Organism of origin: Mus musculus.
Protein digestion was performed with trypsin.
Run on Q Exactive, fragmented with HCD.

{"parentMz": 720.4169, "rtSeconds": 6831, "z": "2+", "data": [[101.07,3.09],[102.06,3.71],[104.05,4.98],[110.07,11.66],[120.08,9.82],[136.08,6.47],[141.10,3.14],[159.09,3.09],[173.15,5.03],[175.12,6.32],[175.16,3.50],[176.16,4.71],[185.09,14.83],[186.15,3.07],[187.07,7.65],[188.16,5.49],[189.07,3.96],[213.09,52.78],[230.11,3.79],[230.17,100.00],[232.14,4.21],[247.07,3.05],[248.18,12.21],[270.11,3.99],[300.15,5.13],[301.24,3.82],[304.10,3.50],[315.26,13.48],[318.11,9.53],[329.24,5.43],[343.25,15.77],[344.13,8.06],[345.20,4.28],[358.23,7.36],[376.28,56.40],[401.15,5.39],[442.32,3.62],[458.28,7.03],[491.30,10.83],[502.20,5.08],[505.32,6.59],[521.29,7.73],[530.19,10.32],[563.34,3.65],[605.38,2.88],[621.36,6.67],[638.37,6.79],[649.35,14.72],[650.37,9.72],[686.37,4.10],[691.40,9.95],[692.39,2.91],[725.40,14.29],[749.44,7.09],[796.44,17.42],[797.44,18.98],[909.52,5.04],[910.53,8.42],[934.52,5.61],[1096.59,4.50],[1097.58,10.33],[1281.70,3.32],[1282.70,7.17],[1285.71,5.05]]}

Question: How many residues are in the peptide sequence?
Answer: Its length is 8 residues.

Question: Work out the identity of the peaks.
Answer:
102.06 → E immonium
136.08 → Y immonium
159.09 → W immonium
230.17 → cleaved tag
315.26 → a1
343.25 → b1
376.28 → y1
505.32 → y2
563.34 → b3
650.37 → b4
691.40 → y3
749.44 → b5
934.52 → y6
1097.58 → y7

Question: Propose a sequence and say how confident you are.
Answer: (+229.16)-IYGSVWEK(+229.16) 0.99

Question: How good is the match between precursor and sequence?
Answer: The deviation from the calculated m/z of 720.4186 is -2.3 ppm.